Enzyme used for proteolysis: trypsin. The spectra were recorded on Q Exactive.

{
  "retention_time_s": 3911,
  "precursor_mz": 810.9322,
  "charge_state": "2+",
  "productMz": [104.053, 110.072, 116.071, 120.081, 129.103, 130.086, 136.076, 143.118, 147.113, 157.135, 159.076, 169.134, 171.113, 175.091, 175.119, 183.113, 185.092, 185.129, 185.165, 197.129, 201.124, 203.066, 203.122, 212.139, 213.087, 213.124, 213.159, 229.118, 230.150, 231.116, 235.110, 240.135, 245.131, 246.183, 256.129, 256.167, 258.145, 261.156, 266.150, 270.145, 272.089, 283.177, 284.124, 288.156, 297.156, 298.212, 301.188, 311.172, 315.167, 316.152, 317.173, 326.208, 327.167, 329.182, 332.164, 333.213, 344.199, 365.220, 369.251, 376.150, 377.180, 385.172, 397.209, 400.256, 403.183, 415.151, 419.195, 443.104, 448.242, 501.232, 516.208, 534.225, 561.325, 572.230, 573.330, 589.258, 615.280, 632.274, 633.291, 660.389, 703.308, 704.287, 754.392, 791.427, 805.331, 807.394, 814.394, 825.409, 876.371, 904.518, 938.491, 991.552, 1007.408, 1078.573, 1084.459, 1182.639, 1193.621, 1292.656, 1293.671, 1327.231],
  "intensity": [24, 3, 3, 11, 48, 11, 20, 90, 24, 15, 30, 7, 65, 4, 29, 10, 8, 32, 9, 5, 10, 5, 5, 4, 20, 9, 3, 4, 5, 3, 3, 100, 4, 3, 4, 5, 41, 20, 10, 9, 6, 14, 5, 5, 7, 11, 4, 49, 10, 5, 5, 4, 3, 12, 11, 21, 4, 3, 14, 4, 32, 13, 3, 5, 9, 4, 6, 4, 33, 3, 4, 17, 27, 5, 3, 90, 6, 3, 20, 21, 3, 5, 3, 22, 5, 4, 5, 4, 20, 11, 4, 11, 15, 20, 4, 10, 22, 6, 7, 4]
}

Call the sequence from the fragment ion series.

Precursor neutral mass is 1619.850 Da (m/z 810.9322, charge state 2+).

y series, read from the C-terminus, starting from water plus a proton (19.018):
y1 147.113: +128.095 = K
y2 246.183: +99.070 = V
y3 333.213: +87.030 = S
y4 448.242: +115.029 = D
y5 561.325: +113.083 = L/I
y6 660.389: +99.064 = V
y7 791.427: +131.038 = M
y8 904.518: +113.091 = L/I
y9 991.552: +87.034 = S
y10 1078.573: +87.021 = S
Step from the last y ion to MH+: 542.28 = an unassigned stretch

The b series is read from the N-terminus and starts from a proton (1.007):
b2 171.113: +170.106 = possibly A + V, or G + L/I
b3 258.145: +87.032 = S
b4 329.182: +71.037 = A

Across the two ladders, b 329.182 to the complement of y 1078.573: 214.11 = possibly D + V

These singly charged ions give only part of the sequence: (170.106 Da)SA(214.11 Da)SSLMVLDSVK. Mass does not tell L from I, so L stands for either.

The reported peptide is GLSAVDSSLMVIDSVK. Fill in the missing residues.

Gap 170.106 -> GL (170.106)
Gap 214.11 -> VD (214.095)
The whole peptide comes to 1619.844 Da, against 1619.850 measured.

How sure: very high
Fragment matches:
- 147.113: y1 +K
- 246.183: y2 +V
- 333.213: y3 +S
- 448.242: y4 +D
- 561.325: y5 +I
- 660.389: y6 +V
- 791.427: y7 +M
- 904.518: y8 +L
- 991.552: y9 +S
- 1078.573: y10 +S
- 1193.621: y11 +D
- 171.113: b2 +GL
- 258.145: b3 +S
- 329.182: b4 +A
- 129.103: y1-H2O
- 130.086: y1-NH3
- 240.135: b3-H2O
- 311.172: b4-H2O
- 143.118: a2
- 230.150: a3
- 301.188: a4
- 159.076: internal SA
- 183.113: internal LS-H2O
- 185.165: internal VI-CO
- 201.124: internal LS
- 203.066: internal DS
- 203.122: internal MV-CO
- 213.159: internal VI
- 229.118: internal ID
- 231.116: internal MV
- 245.131: internal LM
- 270.145: internal SSL-H2O
- 288.156: internal SSL
- 316.152: internal IDS
- 332.164: internal SLM
- 344.199: internal LMV
- 403.183: internal DSSL
- 419.195: internal SSLM
- 104.053: M immonium
Likely co-fragmented peptide: LAIALAEKEGADMLMATDPDSDR (3+, m/z 811.73): y1 175.119, b2 185.129, b3 298.212, b4 369.251, y3 377.180, y5 589.258, y6 704.287, y7 805.331, y8 876.371, y9 1007.408, b12 1182.639